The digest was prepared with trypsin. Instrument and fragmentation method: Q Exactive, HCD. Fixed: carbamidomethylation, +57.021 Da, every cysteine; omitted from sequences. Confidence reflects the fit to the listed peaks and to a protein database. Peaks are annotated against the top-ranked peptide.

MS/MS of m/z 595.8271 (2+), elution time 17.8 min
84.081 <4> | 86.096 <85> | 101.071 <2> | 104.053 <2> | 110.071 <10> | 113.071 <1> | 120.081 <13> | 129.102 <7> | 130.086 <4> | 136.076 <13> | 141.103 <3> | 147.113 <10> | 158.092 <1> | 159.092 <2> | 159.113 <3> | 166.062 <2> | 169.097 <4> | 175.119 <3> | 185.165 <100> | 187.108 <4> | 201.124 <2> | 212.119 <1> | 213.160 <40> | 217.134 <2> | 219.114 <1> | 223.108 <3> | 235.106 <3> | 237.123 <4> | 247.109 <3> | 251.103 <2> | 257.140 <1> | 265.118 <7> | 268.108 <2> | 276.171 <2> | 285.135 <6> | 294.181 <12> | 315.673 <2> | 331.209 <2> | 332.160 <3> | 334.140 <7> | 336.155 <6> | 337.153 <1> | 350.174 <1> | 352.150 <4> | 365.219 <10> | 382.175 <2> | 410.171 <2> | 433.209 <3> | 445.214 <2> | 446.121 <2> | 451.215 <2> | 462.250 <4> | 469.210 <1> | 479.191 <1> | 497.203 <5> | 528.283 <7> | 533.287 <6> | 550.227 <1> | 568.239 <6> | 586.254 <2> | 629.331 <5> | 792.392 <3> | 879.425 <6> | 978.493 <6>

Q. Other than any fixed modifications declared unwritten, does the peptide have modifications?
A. No modification to report.

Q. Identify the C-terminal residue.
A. Lysine, K.

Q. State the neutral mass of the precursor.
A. It comes to 1189.640 Da, via (m/z − 1.00728) × 2.

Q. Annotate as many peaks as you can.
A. 147.113 [y(1)] | 294.181 [y(2)] | 365.219 [y(3)] | 528.283 [y(4)] | 629.331 [y(5)] | 792.392 [y(6)] | 879.425 [y(7)] | 978.493 [y(8)] | 213.160 [b(2)] | 129.102 [y(1)-H2O] | 130.086 [y(1)-NH3] | 276.171 [y(2)-H2O] | 185.165 [a(2)] | 159.113 [int(VS-CO)] | 169.097 [int(VS-H2O)] | 187.108 [int(VS)] | 219.114 [int(AF)] | 223.108 [int(SY-CO)] | 235.106 [int(YA)] | 237.123 [int(YT-CO)] | 247.109 [int(YT-H2O)] | 251.103 [int(SY)] | 265.118 [int(YT)] | 332.160 [int(VSY-H2O)] | 334.140 [int(SYT-H2O)] | 336.155 [int(TYA)] | 350.174 [int(VSY)] | 352.150 [int(SYT)] | 382.175 [int(YAF)] | 84.081 [K-NH3 immonium] | 86.096 [L/I immonium] | 120.081 [F immonium] | 136.076 [Y immonium]

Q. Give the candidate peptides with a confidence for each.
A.
- VIVSYTYAFK, 99%

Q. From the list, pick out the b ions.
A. b2.

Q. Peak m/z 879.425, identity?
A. That peak, m/z 879.425, is y(7): the last 7 residues (SYTYAFK), charge 1+.

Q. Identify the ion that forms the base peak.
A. Ion: a(2). m/z: 185.165. Corresponds to the first 2 residues (VI), charge 1+, minus CO.